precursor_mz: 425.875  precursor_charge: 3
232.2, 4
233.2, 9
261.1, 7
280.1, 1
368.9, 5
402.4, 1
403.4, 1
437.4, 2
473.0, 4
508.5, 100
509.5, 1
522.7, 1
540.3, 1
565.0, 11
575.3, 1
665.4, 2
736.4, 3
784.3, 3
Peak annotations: 232.2 -> y2 +GR, 736.4 -> y6, 368.9 -> y6^2, 437.4 -> y7^2 +H, 473.0 -> y8^2 +A, 508.5 -> y9^2 +A, 565.0 -> y10^2 +L, 261.1 -> b2 +FL, 540.3 -> b5 +AAH, 233.2 -> a2
Potential peptides: {"FLAAHPEYDGR": "near certain, 99%"}
Formula: C58H82N16O17
Intensity explained: 93%
Backbone bonds with an ion: 6 of 10
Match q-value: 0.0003
Stretches of unproven order: P6-D9, G10-R11

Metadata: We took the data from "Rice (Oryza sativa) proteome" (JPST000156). The sample is from Oryza sativa. Conditions of this sample: material: undifferentiated cultured cells; extract: tryptic digest. Cleavage enzyme: trypsin. Recorded on LTQ Orbitrap. Fragment m/z values are accurate only to about 0.5.